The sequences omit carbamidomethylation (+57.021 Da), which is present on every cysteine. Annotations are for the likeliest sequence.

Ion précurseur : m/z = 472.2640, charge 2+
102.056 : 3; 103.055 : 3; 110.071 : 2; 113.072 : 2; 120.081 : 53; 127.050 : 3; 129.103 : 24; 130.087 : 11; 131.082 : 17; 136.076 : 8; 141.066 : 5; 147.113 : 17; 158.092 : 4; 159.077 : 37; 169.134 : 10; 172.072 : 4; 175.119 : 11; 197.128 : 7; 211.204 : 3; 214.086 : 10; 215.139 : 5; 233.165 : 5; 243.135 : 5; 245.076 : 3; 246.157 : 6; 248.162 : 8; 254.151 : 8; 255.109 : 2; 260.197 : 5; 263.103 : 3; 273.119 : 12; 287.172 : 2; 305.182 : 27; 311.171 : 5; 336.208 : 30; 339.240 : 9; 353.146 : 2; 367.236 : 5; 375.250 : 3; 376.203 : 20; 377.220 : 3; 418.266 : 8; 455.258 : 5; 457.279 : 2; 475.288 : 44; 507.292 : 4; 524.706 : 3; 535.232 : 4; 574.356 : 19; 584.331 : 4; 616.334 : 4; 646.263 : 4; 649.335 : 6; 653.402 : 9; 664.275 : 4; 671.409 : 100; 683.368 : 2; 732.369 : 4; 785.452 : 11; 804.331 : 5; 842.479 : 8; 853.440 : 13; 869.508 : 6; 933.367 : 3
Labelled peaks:
  147.113 y1 +K
  248.162 y2 +T
  305.182 y3 +G
  418.266 y4 +I
  475.288 y5 +G
  574.356 y6 +V
  671.409 y7 +P
  336.208 y7++
  785.452 y8 +N
  842.479 y9 +G
  159.077 b2 +TG
  273.119 b3 +N
  129.103 y1-H2O
  130.087 y1-NH3
  287.172 y3-H2O
  457.279 y5-H2O
  653.402 y7-H2O
  141.066 b2-H2O
  255.109 b3-H2O
  353.146 b4-NH3
  131.082 a2
  169.134 internal PV-CO
  172.072 internal GN
  197.128 internal PV
  254.151 internal PVG
  311.171 internal NPV
  367.236 internal PVGI
Peptide call: TGNPVGIGTK
Reliability: almost certain
Modified residues: none; Molecular formula: C40H70N12O14; Theoretical neutral mass: 942.5134 Da; Protein match: histidine kinase (CD630_05200, Q188W9); Organism: Clostridioides difficile

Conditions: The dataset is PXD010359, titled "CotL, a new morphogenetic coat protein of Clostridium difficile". This one is from Clostridioides difficile 630. Conditions of this sample: strain: 630; material: spores; extract: total spore proteins, urea 8 M. Digestion enzyme: trypsin. These are HCD spectra acquired on Q Exactive HF.